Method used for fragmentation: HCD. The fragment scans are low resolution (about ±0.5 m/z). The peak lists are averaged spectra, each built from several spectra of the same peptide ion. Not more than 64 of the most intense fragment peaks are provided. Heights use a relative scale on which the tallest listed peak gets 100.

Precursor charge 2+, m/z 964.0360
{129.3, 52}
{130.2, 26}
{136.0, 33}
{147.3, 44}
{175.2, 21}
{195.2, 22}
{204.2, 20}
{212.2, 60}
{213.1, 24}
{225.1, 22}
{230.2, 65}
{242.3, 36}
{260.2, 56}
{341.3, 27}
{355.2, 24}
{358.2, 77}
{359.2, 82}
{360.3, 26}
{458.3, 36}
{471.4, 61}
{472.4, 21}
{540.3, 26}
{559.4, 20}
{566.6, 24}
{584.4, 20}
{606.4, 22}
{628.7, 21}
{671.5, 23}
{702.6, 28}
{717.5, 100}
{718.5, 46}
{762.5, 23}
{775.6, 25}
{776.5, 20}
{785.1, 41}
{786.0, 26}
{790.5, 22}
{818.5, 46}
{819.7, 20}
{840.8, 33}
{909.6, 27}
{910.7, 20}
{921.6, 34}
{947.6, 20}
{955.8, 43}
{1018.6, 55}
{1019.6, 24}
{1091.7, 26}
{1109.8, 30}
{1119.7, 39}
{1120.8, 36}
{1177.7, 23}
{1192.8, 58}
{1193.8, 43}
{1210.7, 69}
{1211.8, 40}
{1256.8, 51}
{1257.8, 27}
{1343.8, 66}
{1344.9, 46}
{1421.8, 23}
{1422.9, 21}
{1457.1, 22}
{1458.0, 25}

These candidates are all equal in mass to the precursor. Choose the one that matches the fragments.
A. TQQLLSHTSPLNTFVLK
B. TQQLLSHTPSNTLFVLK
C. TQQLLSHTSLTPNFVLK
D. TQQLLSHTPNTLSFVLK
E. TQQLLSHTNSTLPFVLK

Which one? C, TQQLLSHTSLTPNFVLK.

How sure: 99%
Peak identities: y1+ 147.3, b2-H2O+ 212.2, b2+ 230.2, y2-H2O+ 242.3, y2+ 260.2, y3-H2O+ or b3-NH3+ 341.3, b3+ 358.2, y3+ 359.2, y3+ isotope 360.3, b4+ 471.4, b4+ isotope 472.4, b5+ 584.4, b6+ 671.5, y6+ 717.5, y6+ isotope 718.5, b14++ 785.1, b7-H2O+ 790.5, y7+ 818.5, y7+ isotope 819.7, b8+ 909.6, b8+ isotope 910.7, y9+ 1018.6, y9+ isotope 1019.6, b10-H2O+ 1091.7, b10+ 1109.8, y10+ 1119.7, b11+ 1210.7, b11+ isotope 1211.8, y11+ 1256.8, y11+ isotope 1257.8, y12+ 1343.8, y12+ isotope 1344.9, b13+ 1421.8, b13+ isotope 1422.9, y13+ 1457.1, y13+ isotope 1458.0